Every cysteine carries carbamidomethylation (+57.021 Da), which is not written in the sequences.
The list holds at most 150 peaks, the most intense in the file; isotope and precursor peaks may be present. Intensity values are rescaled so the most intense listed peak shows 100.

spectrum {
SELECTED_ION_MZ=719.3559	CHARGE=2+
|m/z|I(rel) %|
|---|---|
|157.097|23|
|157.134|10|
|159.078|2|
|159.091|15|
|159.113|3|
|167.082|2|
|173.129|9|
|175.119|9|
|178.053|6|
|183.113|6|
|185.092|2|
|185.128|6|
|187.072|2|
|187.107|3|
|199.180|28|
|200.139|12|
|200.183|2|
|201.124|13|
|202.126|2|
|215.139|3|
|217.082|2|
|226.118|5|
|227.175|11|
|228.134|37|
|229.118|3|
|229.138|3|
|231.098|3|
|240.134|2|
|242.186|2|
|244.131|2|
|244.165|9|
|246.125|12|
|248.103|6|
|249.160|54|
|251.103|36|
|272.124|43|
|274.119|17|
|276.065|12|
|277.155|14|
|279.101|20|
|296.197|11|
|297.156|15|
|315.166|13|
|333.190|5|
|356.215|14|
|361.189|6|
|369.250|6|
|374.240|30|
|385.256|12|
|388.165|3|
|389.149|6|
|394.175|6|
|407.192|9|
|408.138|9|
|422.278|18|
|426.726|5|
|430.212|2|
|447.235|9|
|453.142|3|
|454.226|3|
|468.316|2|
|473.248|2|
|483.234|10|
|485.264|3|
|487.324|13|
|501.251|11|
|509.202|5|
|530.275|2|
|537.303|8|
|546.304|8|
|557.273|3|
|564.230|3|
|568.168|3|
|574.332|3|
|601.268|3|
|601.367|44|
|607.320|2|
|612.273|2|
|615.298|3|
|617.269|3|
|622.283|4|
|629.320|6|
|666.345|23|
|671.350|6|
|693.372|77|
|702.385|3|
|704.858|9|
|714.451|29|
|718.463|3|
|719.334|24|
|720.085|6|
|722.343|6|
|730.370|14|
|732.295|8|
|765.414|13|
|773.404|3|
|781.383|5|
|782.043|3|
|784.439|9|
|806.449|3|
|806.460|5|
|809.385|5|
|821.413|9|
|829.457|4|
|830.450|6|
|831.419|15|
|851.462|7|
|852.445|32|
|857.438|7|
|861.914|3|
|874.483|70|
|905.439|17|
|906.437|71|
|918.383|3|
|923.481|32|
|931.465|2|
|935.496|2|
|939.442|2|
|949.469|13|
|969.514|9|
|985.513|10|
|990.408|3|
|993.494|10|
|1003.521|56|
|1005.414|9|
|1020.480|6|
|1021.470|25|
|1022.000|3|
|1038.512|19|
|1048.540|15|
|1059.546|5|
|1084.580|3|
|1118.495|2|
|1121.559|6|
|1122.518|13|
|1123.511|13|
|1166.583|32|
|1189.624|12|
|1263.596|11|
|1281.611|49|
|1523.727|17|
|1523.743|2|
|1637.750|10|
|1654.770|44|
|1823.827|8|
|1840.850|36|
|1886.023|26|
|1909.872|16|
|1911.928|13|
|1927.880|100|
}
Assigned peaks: y3 at 374.240, y4 at 487.324, y5 at 601.367, y6 at 714.451, y7 at 874.483, y8 at 1003.521, y9 at 1166.583, y10 at 1281.611, b2 at 157.097, b3 at 272.124, b5 at 564.230, y2-H2O at 242.186, y8-H2O at 985.513, y10-H2O at 1263.596, a3 at 244.131, internal CIN at 388.165, internal DYE at 408.138, internal YEC at 453.142, internal CINI at 501.251, internal DYEC at 568.168
Assignment: GVDYECININLK, 0.99
PTMs: only the fixed ones
Elemental formula: C62H100N16O21S
Cleavages seen: 8 of 11
Protein: Glutathione S-transferase omega (NEMVEDRAFT_v1g210927, A7SEA2)
Position in protein: 41-52
Residues whose order the peaks leave open: G1-V2, N10-K12

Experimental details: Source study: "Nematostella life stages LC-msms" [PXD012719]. In terms of species, the sample is from Nematostella vectensis. The sample was digested using trypsin. The data come from Q Exactive. Fragment peaks have been charge-reduced to 1+ wherever their charge could be determined.